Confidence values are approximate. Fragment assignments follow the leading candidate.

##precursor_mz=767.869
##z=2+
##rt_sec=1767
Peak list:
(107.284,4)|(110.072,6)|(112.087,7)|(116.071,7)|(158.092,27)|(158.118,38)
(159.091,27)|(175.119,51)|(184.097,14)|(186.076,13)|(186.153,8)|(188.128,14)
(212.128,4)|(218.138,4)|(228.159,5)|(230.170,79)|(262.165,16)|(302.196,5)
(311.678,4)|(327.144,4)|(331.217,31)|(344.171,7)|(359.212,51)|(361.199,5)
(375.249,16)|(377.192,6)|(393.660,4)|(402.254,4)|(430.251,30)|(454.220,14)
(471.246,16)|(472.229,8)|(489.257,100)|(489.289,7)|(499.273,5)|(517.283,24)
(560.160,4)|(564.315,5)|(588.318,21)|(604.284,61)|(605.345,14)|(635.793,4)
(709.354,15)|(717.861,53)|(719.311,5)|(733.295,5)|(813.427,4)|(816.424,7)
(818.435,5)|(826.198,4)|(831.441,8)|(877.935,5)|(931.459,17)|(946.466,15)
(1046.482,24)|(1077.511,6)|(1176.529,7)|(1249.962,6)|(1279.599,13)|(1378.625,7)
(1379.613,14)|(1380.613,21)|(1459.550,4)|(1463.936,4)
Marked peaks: y1 +R at 175.119; y2 +W at 361.199; y3 +Q at 489.257; y4 +D at 604.284; y5 +D at 719.311; y9 at 1176.529; b1 +(+229.16)-E at 359.212; b2 +A at 430.251; b3 +S at 517.283; b4 +A at 588.318; b5 +K(+100.02) at 816.424; b6 +D at 931.459; b7 +D at 1046.482; y1-17 at 158.092; y2-17 at 344.171; y3-18 at 471.246; y3-17 at 472.229; b3-18 at 499.273; a1 at 331.217; a2 at 402.254; a3 at 489.289; imm. R-17 at 112.087; imm. W at 159.091; intact tag at 230.170
First choice: (+229.16)-EASAK(+100.02)DDQWR
Certainty: fairly confident, 90%
Alternative assignments: none found
Chemical formula: C62[13C]4H100N17[15N]O24; Calculated monoisotopic mass: 1533.7262 Da; Cleavages seen: 9 of 9; Neutral mass: 1533.723 Da

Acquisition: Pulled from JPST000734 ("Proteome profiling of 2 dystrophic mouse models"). Sample source (organism): Mus musculus. Sample conditions: strain: C57BL/6 background; material: tibialis anterior muscle; health: mixed: healthy and Duchenne muscular dystrophy models; time: 16 weeks of age; multiplexed genotypes: wild type, mdx, mdx52 (3 mice each); fraction: IEF fraction 08. The sample was digested using trypsin. The measurements used Q Exactive as the mass spectrometer and HCD for fragmentation.